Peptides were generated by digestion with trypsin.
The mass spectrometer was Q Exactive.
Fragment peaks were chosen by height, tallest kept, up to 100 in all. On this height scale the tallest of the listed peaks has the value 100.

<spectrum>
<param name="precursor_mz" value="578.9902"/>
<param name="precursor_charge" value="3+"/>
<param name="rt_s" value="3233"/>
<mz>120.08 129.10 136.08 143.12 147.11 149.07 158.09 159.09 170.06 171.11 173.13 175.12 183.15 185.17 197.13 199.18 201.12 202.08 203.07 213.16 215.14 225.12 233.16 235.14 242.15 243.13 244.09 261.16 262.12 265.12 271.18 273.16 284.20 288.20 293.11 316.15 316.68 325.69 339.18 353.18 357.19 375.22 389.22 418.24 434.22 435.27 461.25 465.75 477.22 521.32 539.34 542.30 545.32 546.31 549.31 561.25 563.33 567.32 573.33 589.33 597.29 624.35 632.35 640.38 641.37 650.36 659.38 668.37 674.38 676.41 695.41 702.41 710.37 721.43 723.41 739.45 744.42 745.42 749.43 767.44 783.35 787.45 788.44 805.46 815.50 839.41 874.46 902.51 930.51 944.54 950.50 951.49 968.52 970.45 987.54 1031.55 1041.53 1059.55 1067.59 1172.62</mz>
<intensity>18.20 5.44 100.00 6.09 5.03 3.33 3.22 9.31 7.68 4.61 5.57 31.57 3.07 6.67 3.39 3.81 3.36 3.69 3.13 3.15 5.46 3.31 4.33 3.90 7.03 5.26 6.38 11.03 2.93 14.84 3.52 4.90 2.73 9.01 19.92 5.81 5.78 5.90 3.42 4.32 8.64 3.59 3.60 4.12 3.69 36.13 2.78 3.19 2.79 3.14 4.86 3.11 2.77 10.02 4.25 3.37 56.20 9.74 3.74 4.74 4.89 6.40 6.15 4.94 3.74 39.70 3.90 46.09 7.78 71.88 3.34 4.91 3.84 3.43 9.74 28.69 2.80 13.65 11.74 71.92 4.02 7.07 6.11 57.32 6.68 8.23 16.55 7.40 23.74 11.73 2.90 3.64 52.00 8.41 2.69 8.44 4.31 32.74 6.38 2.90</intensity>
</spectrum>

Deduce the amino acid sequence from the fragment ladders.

In neutral form, the 3+ precursor at m/z 578.9902 has a mass of 1733.949 Da.

y series, C-terminal end first, starting from the mass of water plus a proton (19.018):
y1 175.12: +156.10 = R
y2 288.20: +113.08 = L/I
y3 435.27: +147.07 = F
y4 563.33: +128.06 = Q
y5 676.41: +113.08 = L/I
y6 805.46: +129.05 = E
y7 968.52: +163.06 = Y
y8 1067.59: +99.07 = V
What is left from the last y ion to MH+: 667.37 = unidentified residues

b ladder from the N-terminus, baseline proton = 1.007:
b(n) 357.19: +356.18 = unidentified residues
b(n) 567.32: +210.13 = a gap that fits L/I + P (order open)
b(n) 668.37: +101.05 = T
b(n) 767.44: +99.07 = V
b(n) 930.51: +163.07 = Y
b(n) 1059.55: +129.04 = E

Reading, N- to C-terminus: (356.18 Da)(210.13 Da)TVYELQFLR (unresolved stretches are given as masses). L = Leu or Ile.

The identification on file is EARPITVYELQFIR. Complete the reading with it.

EAR accounts for the 356.18 gap (calc. 356.181).
PI accounts for the 210.13 gap (calc. 210.137).
Peptide mass: 1733.946 Da (calculated).

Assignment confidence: secure, 99%
Matched peaks: 120.08 imm(F), 136.08 imm(Y), 158.09 y1-NH3, 173.13 int(TV-CO), 175.12 y1, 197.13 int(IT-H2O), 201.12 int(TV), 215.14 int(IT), 225.12 int(EL-H2O), 233.16 int(FI-CO), 242.15 int(LQ), 243.13 int(EL), 261.16 int(FI), 265.12 int(YE-CO), 271.18 y2-NH3, 288.20 y2, 293.11 int(YE), 325.69 b6-H2O²⁺, 339.18 b3-H2O, 357.19 b3, 375.22 b7-H2O²⁺, 389.22 int(LQF), 418.24 y3-NH3, 435.27 y3, 465.75 b8²⁺, 539.34 a5, 545.32 y4-H2O, 546.31 y4-NH3, 549.31 b5-H2O, 563.33 y4, 567.32 b5, 632.35 y10-H2O²⁺, 640.38 a6, 650.36 b6-H2O, 659.38 y5-NH3, 668.37 b6, 676.41 y5, 739.45 a7, 749.43 b7-H2O, 767.44 b7, 787.45 y6-H2O, 788.44 y6-H2O+i, 805.46 y6, 902.51 a8, 930.51 b8, 950.50 y7-H2O, 951.49 y7-NH3, 968.52 y7, 1031.55 a9, 1041.53 b9-H2O, 1059.55 b9, 1067.59 y8
Another precursor seems to contribute: GLIEATLDAVR [z=2] - 171.11 b2, 284.20 b3, 573.33 y5, 674.38 y6, 745.42 y7, 874.46 y8, 987.54 y9